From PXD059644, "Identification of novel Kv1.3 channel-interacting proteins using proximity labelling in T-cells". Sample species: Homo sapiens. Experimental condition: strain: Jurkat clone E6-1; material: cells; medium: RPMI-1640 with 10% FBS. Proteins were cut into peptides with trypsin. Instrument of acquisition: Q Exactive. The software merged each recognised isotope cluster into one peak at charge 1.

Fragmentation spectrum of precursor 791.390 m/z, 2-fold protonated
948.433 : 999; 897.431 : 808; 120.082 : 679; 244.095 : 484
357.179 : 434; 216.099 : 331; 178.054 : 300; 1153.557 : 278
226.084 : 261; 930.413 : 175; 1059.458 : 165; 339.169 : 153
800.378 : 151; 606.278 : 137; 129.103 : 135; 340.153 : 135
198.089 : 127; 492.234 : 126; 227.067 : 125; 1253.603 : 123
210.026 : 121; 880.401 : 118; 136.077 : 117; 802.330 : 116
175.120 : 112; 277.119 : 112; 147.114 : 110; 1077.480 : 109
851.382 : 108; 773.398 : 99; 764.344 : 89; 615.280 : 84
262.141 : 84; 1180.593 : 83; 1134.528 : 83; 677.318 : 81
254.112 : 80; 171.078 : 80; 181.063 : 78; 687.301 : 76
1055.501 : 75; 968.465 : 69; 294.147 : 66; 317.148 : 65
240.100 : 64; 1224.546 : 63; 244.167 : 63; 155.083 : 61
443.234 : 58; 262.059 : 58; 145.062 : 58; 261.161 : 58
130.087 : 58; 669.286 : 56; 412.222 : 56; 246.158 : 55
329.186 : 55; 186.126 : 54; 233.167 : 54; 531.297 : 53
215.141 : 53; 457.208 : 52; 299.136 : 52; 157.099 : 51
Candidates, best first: {"SGALTPSAPPGPEMNR": "99%"}
Mods: none | Theoretical neutral mass: 1580.7617 Da | Explained intensity: 27% | Cleavages seen: 8 of 15 | Species: Homo sapiens | Neutral mass: 1580.765 Da | Cleavage: one end was not made by the enzyme | Residues the ladder does not order: S1-G2, T5-P6, P10-N15
Labelled peaks: y1 (175.12), y7 (800.38), y8 (897.43), y9 (968.47), y10 (1055.50), y12 (1253.60), b2 (145.06), b3 (216.10), b4 (329.19), y8-NH3 (880.40), b3-H2O (198.09), b5-H2O (412.22), internal-TPSA (357.18)